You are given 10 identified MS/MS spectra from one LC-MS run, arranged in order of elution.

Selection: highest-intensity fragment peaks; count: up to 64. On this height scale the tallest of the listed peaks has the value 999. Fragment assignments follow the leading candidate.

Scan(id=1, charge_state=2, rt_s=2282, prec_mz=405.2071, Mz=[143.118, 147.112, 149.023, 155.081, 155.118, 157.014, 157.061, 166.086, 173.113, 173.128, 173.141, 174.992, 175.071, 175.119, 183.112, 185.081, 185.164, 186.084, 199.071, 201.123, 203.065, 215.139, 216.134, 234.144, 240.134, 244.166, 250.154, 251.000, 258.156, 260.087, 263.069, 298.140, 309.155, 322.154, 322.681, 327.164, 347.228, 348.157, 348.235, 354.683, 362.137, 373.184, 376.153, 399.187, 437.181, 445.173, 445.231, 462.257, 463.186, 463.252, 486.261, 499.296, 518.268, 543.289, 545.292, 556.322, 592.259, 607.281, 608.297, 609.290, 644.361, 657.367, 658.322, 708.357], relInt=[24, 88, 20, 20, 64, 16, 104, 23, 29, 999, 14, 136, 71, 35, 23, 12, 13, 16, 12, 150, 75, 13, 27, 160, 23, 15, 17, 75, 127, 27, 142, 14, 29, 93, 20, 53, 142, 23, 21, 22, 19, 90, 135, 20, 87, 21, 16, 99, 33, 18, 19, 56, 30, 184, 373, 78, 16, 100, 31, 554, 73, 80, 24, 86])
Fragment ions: y1 147.11; a2 173.13; b2-H2O 183.11; b2 201.12; y2-H2O 216.13; y2 234.14; int. M(ox)D 263.07; y6-CH4SO++ 322.68; y3 347.23; b3 348.16; y6++ 354.68; int. VM(ox)D 362.14; int. M(ox)DL 376.15; b4-CH4SO 399.19; b4-H2O 445.17; y4-NH3 445.23; y4 462.26; b4 463.19; y5-CH4SO 545.29; y5-NH3 592.26; y5 609.29; y6-CH4SO 644.36; y6 708.36
Proposed peptide: TVM(ox)DLSK
Probability correct: 99%
Molecular formula: C33H60N8O13S
Monoisotopic mass: 808.4001 Da
Share of listed intensity explained: 62%
Observed mass: 808.400 Da

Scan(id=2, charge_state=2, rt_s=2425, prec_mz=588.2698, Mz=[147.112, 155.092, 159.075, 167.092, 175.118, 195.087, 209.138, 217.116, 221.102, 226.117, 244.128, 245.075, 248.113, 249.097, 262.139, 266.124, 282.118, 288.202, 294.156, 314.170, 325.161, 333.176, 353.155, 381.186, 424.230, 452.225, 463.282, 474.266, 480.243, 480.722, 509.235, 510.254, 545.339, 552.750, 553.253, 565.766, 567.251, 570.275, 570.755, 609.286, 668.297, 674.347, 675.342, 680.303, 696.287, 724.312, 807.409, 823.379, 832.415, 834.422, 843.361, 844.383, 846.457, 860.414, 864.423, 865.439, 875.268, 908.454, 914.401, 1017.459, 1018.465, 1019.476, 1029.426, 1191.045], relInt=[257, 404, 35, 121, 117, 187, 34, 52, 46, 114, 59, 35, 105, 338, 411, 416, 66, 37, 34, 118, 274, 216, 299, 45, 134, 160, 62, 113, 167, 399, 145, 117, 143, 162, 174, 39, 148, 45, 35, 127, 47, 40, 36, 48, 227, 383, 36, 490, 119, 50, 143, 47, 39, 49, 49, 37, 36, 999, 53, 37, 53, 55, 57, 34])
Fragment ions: y1 147.11; b2 159.08; int. GH-CO 167.09; int. GH 195.09; y2-H2O 244.13; int. DE 245.08; y2 262.14; int. SGH 282.12; int. GHV 294.16; a4 325.16; y3 333.18; b4 353.16; int. SGHV 381.19; a5 424.23; b5 452.23; y4 480.24; y8++ 480.72; y9++ 509.24; y10++ 552.75; y10++ iso1 553.25; b6 567.25; y5 609.29; a7 668.30; b7 696.29; y6 724.31; y7 823.38; b8 843.36; b9 914.40; y9 1017.46; b10 1029.43
Proposed peptide: ASGHVDEFADK
Probability correct: 99%
Molecular formula: C50H74N14O19
Monoisotopic mass: 1174.5255 Da
Share of listed intensity explained: 56%
Observed mass: 1174.525 Da

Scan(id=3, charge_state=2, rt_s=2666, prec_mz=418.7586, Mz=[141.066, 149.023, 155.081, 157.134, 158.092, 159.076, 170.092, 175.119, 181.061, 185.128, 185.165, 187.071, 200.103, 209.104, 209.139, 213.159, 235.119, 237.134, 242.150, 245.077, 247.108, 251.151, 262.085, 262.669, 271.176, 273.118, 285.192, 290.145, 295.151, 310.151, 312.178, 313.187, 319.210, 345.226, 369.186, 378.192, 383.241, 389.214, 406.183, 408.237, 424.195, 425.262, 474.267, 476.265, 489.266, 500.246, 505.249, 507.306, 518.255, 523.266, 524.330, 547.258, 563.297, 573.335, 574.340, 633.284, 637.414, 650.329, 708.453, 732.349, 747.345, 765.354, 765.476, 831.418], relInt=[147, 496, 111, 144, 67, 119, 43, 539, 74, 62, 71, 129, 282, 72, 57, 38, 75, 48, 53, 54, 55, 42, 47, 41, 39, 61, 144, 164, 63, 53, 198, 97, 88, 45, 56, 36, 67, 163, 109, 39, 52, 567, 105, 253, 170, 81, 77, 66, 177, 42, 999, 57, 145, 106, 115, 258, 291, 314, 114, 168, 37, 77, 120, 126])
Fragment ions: int. AI-CO 157.13; y1-NH3 158.09; y1 175.12; int. AI 185.13; int. IV-CO 185.17; b3 200.10; int. IV 213.16; int. GAI 242.15; int. LH 251.15; y4++ 262.67; a4 285.19; y2-NH3 295.15; y2 312.18; b4 313.19; y5++ 319.21; y7++ 383.24; y3-NH3 408.24; y3 425.26; y4-NH3 507.31; y4 524.33; y5 637.41; y6 708.45; y7 765.48
Proposed peptide: AGAIVLHR
Probability correct: 99%
Molecular formula: C37H65N13O9
Monoisotopic mass: 835.5028 Da
Share of listed intensity explained: 48%
Observed mass: 835.503 Da

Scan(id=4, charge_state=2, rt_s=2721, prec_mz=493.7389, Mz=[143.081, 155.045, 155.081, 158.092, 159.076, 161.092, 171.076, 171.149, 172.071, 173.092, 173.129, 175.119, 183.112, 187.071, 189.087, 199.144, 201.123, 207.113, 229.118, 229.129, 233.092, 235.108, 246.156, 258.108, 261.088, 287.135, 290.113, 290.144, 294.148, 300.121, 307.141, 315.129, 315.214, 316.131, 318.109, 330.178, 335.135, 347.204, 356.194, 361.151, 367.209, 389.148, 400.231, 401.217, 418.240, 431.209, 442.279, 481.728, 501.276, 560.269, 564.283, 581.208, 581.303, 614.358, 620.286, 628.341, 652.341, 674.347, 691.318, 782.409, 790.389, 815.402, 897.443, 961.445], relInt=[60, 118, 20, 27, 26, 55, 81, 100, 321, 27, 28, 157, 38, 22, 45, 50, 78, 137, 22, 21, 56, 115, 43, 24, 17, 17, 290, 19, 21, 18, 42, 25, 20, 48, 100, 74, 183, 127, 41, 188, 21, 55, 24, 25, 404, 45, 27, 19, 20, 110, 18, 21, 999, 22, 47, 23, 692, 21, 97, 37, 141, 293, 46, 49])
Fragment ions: b2-NH3 155.05; int. AT-H2O 155.08; y1-NH3 158.09; b2 172.07; int. AT 173.09; y1 175.12; int. YA-CO 207.11; y2-NH3 229.13; int. YA 235.11; y2 246.16; a3 307.14; b3-NH3 318.11; y3-NH3 330.18; b3 335.14; y3 347.20; b4-NH3 389.15; y4-H2O 400.23; y4-NH3 401.22; y4 418.24; y5-NH3 564.28; y5 581.30; y6 652.34; y7 815.40
Proposed peptide: GNYAYATAR
Probability correct: 99%
Molecular formula: C43H63N13O14
Monoisotopic mass: 985.4617 Da
Share of listed intensity explained: 65%
Observed mass: 985.463 Da

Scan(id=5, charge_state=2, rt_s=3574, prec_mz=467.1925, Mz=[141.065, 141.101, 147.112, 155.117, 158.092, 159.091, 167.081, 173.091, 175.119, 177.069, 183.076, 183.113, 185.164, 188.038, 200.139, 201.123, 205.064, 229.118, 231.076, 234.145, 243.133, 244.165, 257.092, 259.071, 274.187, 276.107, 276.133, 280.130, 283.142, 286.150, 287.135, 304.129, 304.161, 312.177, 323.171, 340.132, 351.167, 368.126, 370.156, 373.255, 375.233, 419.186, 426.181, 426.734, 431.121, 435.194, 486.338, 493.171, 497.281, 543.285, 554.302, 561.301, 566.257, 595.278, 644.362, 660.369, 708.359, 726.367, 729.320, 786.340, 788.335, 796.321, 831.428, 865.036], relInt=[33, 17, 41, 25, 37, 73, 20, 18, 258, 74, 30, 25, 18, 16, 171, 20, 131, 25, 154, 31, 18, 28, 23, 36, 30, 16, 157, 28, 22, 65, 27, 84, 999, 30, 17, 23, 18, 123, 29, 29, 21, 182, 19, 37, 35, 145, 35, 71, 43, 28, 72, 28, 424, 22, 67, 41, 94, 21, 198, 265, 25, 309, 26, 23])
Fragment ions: b2-CH4SO 141.07; y1-NH3 158.09; y1 175.12; a2 177.07; b2 205.06; y2-H2O 286.15; y2-NH3 287.14; b3-CH4SO 304.13; y2 304.16; a3 340.13; b3 368.13; y3 419.19; p-CH4SO++ 435.19; y4 566.26; y5 729.32; y6 786.34
Proposed peptide: M(ox)GYFDER
Probability correct: 99%
Molecular formula: C40H56N10O14S
Monoisotopic mass: 932.3698 Da
Share of listed intensity explained: 58%
Observed mass: 932.370 Da

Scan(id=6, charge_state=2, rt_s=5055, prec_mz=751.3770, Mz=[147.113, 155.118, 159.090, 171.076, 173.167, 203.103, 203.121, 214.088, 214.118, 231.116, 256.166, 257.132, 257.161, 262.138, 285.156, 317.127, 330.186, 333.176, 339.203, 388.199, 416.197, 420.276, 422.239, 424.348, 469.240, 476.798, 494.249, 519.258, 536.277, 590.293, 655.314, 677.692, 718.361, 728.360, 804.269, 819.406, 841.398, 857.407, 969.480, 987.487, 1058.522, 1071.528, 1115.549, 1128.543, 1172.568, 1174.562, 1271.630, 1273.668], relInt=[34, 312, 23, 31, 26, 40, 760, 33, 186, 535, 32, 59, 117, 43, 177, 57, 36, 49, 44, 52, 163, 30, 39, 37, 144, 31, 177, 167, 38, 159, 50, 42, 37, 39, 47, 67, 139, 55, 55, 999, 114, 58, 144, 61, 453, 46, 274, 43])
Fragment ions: y1 147.11; imm. W 159.09; a2 203.12; int. VGG 214.12; b2 231.12; y2 262.14; int. VGGA 285.16; b3 330.19; y3 333.18; int. PATQA 469.24; y9++ 494.25; y4 519.26; y5 590.29; y6 718.36; y7 819.41; y9-H2O 969.48; y9 987.49; y10 1058.52; y11 1115.55; y12 1172.57; y13 1271.63
Proposed peptide: VMVGGAPATQAWADK
Probability correct: 99%
Molecular formula: C66H104N18O20S
Monoisotopic mass: 1500.7395 Da
Share of listed intensity explained: 73%
Observed mass: 1500.739 Da

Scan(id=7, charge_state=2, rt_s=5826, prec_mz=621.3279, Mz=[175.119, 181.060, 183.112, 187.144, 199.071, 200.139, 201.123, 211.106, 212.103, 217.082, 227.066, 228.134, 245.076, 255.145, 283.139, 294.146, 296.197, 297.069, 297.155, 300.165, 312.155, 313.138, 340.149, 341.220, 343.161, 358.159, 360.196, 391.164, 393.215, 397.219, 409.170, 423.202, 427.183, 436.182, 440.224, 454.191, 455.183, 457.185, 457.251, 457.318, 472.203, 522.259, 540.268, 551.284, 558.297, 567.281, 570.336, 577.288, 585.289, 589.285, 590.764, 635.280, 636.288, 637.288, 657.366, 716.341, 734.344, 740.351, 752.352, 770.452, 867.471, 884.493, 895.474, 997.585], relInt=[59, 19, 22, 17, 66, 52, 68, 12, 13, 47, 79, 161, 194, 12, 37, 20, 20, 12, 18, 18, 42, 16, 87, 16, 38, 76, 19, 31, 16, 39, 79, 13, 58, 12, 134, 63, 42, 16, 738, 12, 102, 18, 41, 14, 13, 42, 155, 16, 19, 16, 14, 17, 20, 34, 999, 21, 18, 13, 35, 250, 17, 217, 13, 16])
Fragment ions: y1 175.12; int. IS-H2O 183.11; int. LN-CO 200.14; int. IS 201.12; int. PGG 212.10; a2 217.08; b2-H2O 227.07; int. LN 228.13; b2 245.08; int. PGGA 283.14; b3-H2O 340.15; int. LNI 341.22; int. DLN 343.16; b3 358.16; y4 360.20; y5-NH3 440.22; b4-H2O 454.19; y5 457.25; b4 472.20; b5-H2O 567.28; y6 570.34; b5 585.29; y7 657.37; y8 770.45; y9-NH3 867.47; y9 884.49; y10 997.59
Proposed peptide: EDLNISIPGGAR
Probability correct: 99%
Molecular formula: C52H88N16O19
Monoisotopic mass: 1240.6412 Da
Share of listed intensity explained: 81%
Observed mass: 1240.641 Da

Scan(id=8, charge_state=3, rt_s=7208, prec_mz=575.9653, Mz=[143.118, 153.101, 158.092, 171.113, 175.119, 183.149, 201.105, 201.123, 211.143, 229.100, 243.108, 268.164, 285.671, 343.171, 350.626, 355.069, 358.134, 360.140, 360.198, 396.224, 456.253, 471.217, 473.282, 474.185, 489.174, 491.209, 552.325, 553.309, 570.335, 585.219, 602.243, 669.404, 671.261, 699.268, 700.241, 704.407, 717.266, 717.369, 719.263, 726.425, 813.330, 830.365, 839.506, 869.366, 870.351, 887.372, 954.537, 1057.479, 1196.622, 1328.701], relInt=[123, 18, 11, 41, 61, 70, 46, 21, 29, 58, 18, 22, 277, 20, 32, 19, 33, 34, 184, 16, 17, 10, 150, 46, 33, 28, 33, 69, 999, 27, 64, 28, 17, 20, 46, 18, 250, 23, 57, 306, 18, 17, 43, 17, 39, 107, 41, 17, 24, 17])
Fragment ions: a2 143.12; b2-H2O 153.10; y1-NH3 158.09; b2 171.11; y1 175.12; int. IP-CO 183.15; int. PM-CO 201.11; int. IP 211.14; int. PM 229.10; int. NQ 243.11; b3 268.16; y5++ 285.67; y3-NH3 343.17; int. NQD 358.13; int. PMM 360.14; y3 360.20; int. PLGQ 396.22; y4-NH3 456.25; int. NQDI 471.22; y4 473.28; int. PMMN 474.19; int. MNQD 489.17; y5-NH3 553.31; y5 570.34; int. PMMNQ 602.24; y6 669.40; int. PMMNQD 717.27; y7 726.43; y8 839.51; b8-H2O 869.37; b8-NH3 870.35; b8 887.37; y9 954.54; b10 1057.48
Proposed peptide: GIPMMNQDIGVPLGQR
Probability correct: 99%
Molecular formula: C73H124N22O22S2
Monoisotopic mass: 1724.8702 Da
Share of listed intensity explained: 89%
Observed mass: 1724.874 Da

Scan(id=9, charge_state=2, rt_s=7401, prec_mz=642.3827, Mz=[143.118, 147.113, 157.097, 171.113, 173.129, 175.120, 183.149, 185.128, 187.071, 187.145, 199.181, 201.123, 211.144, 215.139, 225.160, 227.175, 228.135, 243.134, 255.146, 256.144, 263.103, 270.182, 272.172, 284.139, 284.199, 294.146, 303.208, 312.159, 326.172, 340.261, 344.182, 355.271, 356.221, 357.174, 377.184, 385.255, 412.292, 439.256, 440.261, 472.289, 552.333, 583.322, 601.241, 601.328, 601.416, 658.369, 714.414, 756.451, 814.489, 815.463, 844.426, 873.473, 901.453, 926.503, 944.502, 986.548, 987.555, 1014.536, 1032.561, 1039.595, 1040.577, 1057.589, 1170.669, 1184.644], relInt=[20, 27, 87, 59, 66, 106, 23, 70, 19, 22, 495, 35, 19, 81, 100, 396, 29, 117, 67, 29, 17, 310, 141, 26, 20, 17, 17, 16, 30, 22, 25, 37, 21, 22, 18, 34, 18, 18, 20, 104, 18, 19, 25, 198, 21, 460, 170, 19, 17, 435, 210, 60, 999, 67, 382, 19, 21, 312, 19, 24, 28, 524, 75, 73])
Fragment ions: int. SI-CO 173.13; y1 175.12; int. IP-CO 183.15; int. TL-CO 187.15; a2 199.18; int. SI 201.12; int. IP 211.14; int. TL 215.14; b2 227.18; int. LE 243.13; y2-NH3 255.15; y2 272.17; int. LET-H2O 326.17; b3 340.26; int. LET 344.18; int. LLE 356.22; y3 385.26; y4 472.29; b5-H2O 552.33; y5-H2O 583.32; y5 601.33; y6 714.41; y7 815.46; y8-H2O 926.50; y8 944.50; y9 1057.59; y10 1170.67
Proposed peptide: ILLETLESIPR
Probability correct: 99%
Molecular formula: C58H102N14O18
Monoisotopic mass: 1282.7497 Da
Share of listed intensity explained: 53%
Observed mass: 1282.751 Da

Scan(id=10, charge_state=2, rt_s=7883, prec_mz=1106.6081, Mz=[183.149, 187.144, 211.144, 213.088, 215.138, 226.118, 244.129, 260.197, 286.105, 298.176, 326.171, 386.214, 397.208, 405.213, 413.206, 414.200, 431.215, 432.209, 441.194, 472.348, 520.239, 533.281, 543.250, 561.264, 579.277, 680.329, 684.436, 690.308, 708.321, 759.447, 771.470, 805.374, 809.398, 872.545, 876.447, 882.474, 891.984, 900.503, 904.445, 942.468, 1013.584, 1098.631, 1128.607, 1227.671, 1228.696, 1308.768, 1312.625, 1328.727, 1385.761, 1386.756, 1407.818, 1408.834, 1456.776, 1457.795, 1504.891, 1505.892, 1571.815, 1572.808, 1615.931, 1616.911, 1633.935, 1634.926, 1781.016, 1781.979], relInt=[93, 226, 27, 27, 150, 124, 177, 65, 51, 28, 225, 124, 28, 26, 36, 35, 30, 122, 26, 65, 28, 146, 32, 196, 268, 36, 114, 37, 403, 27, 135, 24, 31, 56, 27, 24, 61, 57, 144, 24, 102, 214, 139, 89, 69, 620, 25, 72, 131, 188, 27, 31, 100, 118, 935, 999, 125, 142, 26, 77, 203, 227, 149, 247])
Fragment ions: int. PL-CO 183.15; int. PL 211.14; int. DK 244.13; b3-H2O 286.11; int. EPV 326.17; y3 386.21; int. KFE 405.21; b4-H2O 414.20; b4 432.21; int. DKFE 520.24; y4 533.28; b5-H2O 561.26; b5 579.28; a6 680.33; b6-H2O 690.31; b6 708.32; y6 759.45; b7 805.37; y7 872.55; a8 876.45; b8 904.45; y9 1098.63; y11 1308.77; y13 1504.89; y13 iso1 1505.89; y14-H2O 1615.93; y14-NH3 1616.91; y14 1633.94; y14 iso1 1634.93; y15 1781.02
Proposed peptide: STDKFEPVPLPEILIFPNR
Probability correct: 99%
Molecular formula: C104H162N24O29
Monoisotopic mass: 2211.1940 Da
Share of listed intensity explained: 66%
Observed mass: 2211.202 Da

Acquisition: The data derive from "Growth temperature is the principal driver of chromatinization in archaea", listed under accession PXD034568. The study asks what drives the large variation in nucleoid-associated protein (NAP) abundance across archaea, combining phylogenomics with quantitative proteomics. This deposit holds whole-cell extract proteomes of Methanomassiliicoccus luminyensis, used to measure relative NAP investment as a fraction of total protein. Anaerobic 10-day cultures pelleted; PreOmics iST kit lysis, sonication, Trypsin/LysC digestion; 100 µg loaded. Label-free DDA on Q Exactive with nano- or micro-flow C18 LC, positive mode, HCD top-12/top-10. Digestion was done with trypsin. Data were collected with HCD fragmentation on Q Exactive.